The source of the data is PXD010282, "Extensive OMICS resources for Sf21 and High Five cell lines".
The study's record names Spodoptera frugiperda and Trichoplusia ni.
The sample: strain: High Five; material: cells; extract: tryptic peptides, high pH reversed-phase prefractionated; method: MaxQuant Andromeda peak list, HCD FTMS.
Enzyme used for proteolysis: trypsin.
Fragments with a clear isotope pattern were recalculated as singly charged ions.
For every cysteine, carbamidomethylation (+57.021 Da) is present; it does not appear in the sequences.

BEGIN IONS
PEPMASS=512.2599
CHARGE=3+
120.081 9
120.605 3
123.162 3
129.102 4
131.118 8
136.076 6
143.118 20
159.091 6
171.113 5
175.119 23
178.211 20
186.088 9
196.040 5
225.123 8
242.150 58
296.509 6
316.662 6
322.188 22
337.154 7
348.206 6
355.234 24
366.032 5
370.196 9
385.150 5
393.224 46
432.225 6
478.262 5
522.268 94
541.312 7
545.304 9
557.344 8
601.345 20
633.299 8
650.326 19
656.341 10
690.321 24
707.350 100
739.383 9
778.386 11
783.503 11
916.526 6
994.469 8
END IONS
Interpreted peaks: {"y1": 175.119, "y2": 322.188, "y3": 393.224, "y4": 522.268, "y5": 650.326, "y6": 707.350, "y7": 778.386, "y9": 994.469, "b2": 242.150, "b3": 355.234, "b4": 541.312, "b5": 656.341, "y5-NH3": 633.299, "y5-H2O^2+": 316.662, "y6-NH3": 690.321, "b2-NH3": 225.123, "b6-H2O": 739.383, "int(GQ)": 186.088, "F immonium": 120.081, "W immonium": 159.091}
Rank 1: LQIWDTAGQEAFR (99%)
Modifications: none
Formula: C69H103N19O21
Precursor mass error: +0.2 ppm
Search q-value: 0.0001